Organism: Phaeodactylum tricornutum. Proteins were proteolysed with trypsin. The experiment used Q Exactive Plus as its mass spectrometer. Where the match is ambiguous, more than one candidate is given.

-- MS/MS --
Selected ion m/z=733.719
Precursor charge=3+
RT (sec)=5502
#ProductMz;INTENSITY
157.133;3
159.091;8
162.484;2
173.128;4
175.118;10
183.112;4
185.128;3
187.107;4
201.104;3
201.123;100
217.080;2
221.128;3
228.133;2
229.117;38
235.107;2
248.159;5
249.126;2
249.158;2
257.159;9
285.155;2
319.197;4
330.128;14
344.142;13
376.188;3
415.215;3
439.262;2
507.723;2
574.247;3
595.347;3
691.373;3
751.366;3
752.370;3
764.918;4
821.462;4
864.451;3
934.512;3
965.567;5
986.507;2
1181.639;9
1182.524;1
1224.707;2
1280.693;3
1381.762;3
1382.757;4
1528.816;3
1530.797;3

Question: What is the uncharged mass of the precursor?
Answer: 2198.135 Da, where the mass equals 3 times (m/z − 1.00728).

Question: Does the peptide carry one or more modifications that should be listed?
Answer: No.

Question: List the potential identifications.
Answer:
1. DLVDDIFTVSEKEILYATK, probability 99%

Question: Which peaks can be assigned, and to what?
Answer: {"y(2) +TK": 248.159, "y(3) +A": 319.197, "y(5) +LY": 595.347, "y(8) +KEI": 965.567, "y(10) +SE": 1181.639, "y(11) +V": 1280.693, "y(12) +T": 1381.762, "y(12)²⁺": 691.373, "y(13) +F": 1528.816, "y(13)²⁺": 764.918, "y(14)²⁺ +I": 821.462, "b(2) +DL": 229.117, "a(2)": 201.123, "int. VS": 187.107, "int. SE": 217.080, "int. YA": 235.107, "int. VDD": 330.128, "int. DDI": 344.142, "int. DIF": 376.188, "y(12) M+1": 1382.757}

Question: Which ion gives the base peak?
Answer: m/z 201.123 is identified as a(2), representing the first 2 residues (DL), charge 1+, minus CO.

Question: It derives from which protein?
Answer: Tryptophan synthase beta chain-like PALP domain-containing protein (PTTT1_LOCUS40415, A0A8J9T2W2), residues 267 to 285.